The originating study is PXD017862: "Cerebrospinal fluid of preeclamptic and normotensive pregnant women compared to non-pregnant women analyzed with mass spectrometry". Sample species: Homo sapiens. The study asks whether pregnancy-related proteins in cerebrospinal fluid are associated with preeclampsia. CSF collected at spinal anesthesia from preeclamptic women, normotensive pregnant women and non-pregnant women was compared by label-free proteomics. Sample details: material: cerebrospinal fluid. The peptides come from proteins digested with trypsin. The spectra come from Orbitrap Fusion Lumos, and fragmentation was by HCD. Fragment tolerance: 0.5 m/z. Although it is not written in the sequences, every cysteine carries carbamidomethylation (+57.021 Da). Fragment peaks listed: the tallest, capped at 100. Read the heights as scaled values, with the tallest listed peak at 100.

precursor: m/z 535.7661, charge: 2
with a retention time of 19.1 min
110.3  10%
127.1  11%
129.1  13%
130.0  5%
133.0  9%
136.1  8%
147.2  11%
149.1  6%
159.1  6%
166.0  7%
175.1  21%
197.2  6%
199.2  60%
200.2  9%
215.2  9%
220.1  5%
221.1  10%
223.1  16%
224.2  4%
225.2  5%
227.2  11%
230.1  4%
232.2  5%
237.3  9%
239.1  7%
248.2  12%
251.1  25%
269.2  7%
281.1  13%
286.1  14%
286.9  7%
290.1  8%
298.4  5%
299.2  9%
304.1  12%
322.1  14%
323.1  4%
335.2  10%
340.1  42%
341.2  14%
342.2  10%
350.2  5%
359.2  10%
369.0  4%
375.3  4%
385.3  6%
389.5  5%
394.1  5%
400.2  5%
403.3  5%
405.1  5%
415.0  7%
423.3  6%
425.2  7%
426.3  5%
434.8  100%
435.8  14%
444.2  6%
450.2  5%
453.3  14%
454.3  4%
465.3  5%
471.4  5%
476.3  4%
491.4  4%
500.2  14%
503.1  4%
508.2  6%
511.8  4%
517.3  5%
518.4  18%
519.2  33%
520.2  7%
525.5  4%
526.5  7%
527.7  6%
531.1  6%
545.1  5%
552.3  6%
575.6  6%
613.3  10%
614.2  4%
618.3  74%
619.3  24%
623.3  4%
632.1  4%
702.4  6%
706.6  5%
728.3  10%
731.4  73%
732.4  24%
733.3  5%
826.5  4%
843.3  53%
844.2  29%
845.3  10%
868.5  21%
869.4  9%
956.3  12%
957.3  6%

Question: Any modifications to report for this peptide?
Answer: No, nothing to report.

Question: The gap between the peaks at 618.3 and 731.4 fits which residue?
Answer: Gap 113.1: leucine or isoleucine (L/I), residue mass 113.1.

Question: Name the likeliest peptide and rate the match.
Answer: AMHLVCPSR
Probability: 0.99
Other possibilities: -

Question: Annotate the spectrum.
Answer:
175.1 y1+ or a2+
227.2 b4++
322.1 b3-H2O+
340.1 b3+
359.2 y3+
425.2 a4+
434.8 y7++
453.3 b4+
454.3 b4+ 13C
500.2 y8++
519.2 y4+
520.2 y4+ 13C
552.3 b5+
618.3 y5+
619.3 y5+ 13C
731.4 y6+
732.4 y6+ 13C
868.5 y7+
869.4 y7+ 13C

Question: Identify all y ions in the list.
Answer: y3, y4, y5, y6, y7 and y8.

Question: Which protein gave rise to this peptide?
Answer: Beta-1,4-glucuronyltransferase 1 (B4GAT1, O43505), residues 154 to 162.